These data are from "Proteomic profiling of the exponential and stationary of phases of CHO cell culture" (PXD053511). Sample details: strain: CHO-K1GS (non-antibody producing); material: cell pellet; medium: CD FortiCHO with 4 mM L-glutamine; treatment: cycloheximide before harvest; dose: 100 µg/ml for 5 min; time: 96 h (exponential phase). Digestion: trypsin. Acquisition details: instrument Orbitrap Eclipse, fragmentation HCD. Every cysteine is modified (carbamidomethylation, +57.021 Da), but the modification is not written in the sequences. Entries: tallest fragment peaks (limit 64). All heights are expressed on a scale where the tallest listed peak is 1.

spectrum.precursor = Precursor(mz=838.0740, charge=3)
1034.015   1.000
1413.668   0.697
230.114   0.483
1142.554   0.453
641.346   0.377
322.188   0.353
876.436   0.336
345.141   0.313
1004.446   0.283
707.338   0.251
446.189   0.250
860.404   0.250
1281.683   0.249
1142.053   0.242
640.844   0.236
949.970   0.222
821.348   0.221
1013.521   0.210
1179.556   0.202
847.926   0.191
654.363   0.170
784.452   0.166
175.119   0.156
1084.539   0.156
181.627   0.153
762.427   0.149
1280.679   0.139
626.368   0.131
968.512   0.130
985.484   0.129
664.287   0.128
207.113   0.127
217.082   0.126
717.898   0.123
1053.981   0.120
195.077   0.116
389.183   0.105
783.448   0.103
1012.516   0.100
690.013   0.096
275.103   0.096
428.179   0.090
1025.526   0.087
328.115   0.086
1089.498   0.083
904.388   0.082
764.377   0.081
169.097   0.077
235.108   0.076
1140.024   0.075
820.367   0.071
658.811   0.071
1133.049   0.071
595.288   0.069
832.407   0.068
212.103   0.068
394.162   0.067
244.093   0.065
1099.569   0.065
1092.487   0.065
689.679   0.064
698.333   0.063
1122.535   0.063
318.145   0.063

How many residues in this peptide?
25 residues in total.

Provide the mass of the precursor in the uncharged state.
The neutral mass is 2511.200 Da, from (m/z − 1.00728) × 3.

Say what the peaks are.
175.119 [y1 +R], 322.188 [y2 +F], 764.377 [y7], 1122.535 [y11], 1179.556 [y12 +G], 658.811 [y13²⁺ +H], 1413.668 [y14 +P], 707.338 [y14²⁺], 847.926 [y17²⁺ +PAL], 876.436 [y18²⁺ +G], 949.970 [y19²⁺ +F], 985.484 [y20²⁺ +A], 1034.015 [y21²⁺ +P], 1084.539 [y22²⁺ +T], 1142.053 [y23²⁺ +D], 230.114 [b2 +TQ], 345.141 [b3 +D], 446.189 [b4 +T], 698.333 [y14-H2O²⁺], 1133.049 [y23-H2O²⁺], 212.103 [b2-H2O], 328.115 [b3-NH3], 428.179 [b4-H2O], 169.097 [PA internal], 217.082 [DT internal], 244.093 [QD internal], 1142.554 [y23²⁺ M+1]

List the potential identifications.
TQDTPAFGPALPHGGGPFAANADFR
Match probability: 99%

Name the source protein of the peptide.
Signal-induced proliferation-associated protein 1 (Sipa1, A0A9J7FQZ6), residues 482 to 506; it is shared, with other genes numbering 2.

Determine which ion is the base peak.
Peak at m/z 1034.015, assigned y21²⁺: the last 21 residues (PAFGPALPHGGGPFAANADFR), charge 2+.

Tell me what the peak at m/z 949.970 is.
For m/z 949.970, the assignment is y19²⁺: the last 19 residues (FGPALPHGGGPFAANADFR), charge 2+.